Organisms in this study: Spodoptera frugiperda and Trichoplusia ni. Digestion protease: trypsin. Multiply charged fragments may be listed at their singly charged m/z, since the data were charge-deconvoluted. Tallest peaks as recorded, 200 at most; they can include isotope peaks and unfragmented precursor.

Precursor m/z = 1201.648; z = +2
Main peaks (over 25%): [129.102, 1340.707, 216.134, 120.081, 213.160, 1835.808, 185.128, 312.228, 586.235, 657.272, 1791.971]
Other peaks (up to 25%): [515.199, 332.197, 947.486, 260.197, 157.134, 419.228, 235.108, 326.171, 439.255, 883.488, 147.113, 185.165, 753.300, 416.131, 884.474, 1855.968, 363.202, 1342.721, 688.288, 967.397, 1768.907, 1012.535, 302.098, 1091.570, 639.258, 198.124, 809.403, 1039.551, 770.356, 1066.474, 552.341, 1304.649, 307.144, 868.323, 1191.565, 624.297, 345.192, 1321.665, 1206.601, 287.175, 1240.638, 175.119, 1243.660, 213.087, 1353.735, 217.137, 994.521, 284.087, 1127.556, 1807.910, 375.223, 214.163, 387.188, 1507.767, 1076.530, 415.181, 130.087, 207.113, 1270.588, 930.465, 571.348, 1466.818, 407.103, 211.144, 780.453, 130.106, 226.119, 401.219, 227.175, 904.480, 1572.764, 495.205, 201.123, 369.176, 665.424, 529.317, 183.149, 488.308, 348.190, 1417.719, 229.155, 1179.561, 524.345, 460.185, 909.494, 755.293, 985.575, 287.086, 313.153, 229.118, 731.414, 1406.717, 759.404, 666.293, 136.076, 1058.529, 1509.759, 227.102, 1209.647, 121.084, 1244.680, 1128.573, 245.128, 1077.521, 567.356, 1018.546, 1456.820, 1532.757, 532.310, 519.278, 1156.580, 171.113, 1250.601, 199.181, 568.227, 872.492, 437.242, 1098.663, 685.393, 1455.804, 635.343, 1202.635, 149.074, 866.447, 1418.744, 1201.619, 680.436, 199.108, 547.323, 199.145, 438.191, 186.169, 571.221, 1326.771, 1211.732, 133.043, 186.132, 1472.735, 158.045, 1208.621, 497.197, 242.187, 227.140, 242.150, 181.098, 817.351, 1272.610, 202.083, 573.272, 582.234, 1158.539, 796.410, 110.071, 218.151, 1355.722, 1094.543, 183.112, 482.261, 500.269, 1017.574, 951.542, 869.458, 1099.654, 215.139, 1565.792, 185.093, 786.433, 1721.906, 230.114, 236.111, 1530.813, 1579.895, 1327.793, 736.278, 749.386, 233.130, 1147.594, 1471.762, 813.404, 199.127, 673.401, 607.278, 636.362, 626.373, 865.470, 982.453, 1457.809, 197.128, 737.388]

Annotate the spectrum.
y1 +K (147.113); y2 +I (260.197); y3 +D (375.223); y4 +L (488.308); y5 +M[Oxidation] (635.343); y6 +N (749.386); y8 +PT (947.486); y9 +E (1076.530); y10 +D (1191.565); y11 +L (1304.649); y12 +L (1417.719); y13 +L (1530.813); y16 +PDL (1855.968); b2 +AL (185.128); b3 +F (332.197); b4 +S (419.228); b5 +K (547.323); b7 +PD (759.404); b8 +L (872.492); b9 +L (985.575); b10 +L (1098.663); b11 +L (1211.732); b12 +D (1326.771); b13 +E (1455.804); b16 2+ +PTN (884.474); y1-H2O (129.102); y1-NH3 (130.087); y2-H2O (242.187); y5-CH4SO (571.348); y6-CH4SO (685.393); y7-CH4SO (786.433); y8-CH4SO (883.488); y8-NH3 (930.465); y9-CH4SO (1012.535); y10-CH4SO (1127.556); y11-CH4SO (1240.638); y13-CH4SO (1466.818); y14-CH4SO (1579.895); y16-CH4SO (1791.971); b4-H2O (401.219); b5-H2O (529.317); b6-H2O (626.373); a2 (157.134); a7 (731.414); int PTN (313.153); int PDL (326.171); int FSK-H2O (345.192); int LFS (348.190); int FSK (363.202); int PDLL (439.255); int PTNM[Oxidation] (460.185); int PDLLL (552.341); int PTNM[Oxidation]L (573.272); int PDLLLL (665.424); imm(F) (120.081); imm(F) iso1 (121.084); y1-H2O iso1 (130.106); b2 iso1 (186.132); b13 iso1 (1456.820)

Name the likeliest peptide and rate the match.
1) ALFSKPDLLLLDEPTNM[Oxidation]LDIK - very strong, 99%

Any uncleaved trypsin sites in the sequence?
There are none.

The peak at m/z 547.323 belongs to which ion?
m/z 547.323 corresponds to b5, i.e. the first 5 residues (ALFSK), charge 1+.

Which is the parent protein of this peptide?
ATP-binding cassette sub-family F member 3 (LOC118267339, A0A9R0D1U9, Spodoptera frugiperda), residues 339 to 359 (other genes whose proteins hold it: 2).